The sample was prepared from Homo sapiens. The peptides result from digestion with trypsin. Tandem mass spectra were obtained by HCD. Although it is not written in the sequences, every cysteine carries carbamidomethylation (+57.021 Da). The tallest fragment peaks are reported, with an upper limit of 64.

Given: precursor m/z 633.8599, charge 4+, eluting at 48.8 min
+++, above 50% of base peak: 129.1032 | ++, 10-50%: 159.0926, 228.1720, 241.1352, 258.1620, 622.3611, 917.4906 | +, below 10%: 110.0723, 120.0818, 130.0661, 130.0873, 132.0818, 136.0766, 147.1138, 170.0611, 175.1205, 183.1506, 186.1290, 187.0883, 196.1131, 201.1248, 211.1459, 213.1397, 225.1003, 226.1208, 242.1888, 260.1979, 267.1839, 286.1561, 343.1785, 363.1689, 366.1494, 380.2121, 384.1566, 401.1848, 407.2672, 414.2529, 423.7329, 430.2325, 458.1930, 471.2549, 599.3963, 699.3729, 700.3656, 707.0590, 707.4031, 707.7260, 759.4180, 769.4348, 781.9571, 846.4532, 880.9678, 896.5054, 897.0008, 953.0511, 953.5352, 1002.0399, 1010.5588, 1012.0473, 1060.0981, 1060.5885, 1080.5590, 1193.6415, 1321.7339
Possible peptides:
1) VKWVDINDKLKLYASHSQFIK - 99%
Calculated monoisotopic mass: 2531.3900 Da
Explained intensity: 64%
From protein: ADP-ribose pyrophosphatase, mitochondrial (NUDT9, Q9BW91)
Measured neutral mass: 2531.410 Da
Order taken from the database: V1-K2, N7-D8, K9-L10, S17-Q18
Peak assignments: 129.1032 y1-H2O, 159.0926 Imm-W, 622.3611 y5, 228.1720 b2, 917.4906 y8, 1080.5590 y9, 846.4532 y7, 1010.5588 y17^2, 147.1138 y1, 414.2529 b3, 130.0873 y1-NH3, 1193.6415 y10, 110.0723 Imm-H, 136.0766 Imm-Y, 759.4180 y6, 401.1848 int(WVD), 120.0818 Imm-F, 260.1979 y2, 707.0590 y18^3, 407.2672 y3, 1002.0399 y17-NH3^2, 897.0008 y15^2 13C, 363.1689 int(SQF), 781.9571 y13^2, 1321.7339 y11, 380.2121 y6^2, 953.0511 y16^2, 458.1930 int(DIND), 1060.0981 y18^2, 211.1459 b2-NH3, 423.7329 y7^2, 242.1888 y2-H2O, 896.5054 y15^2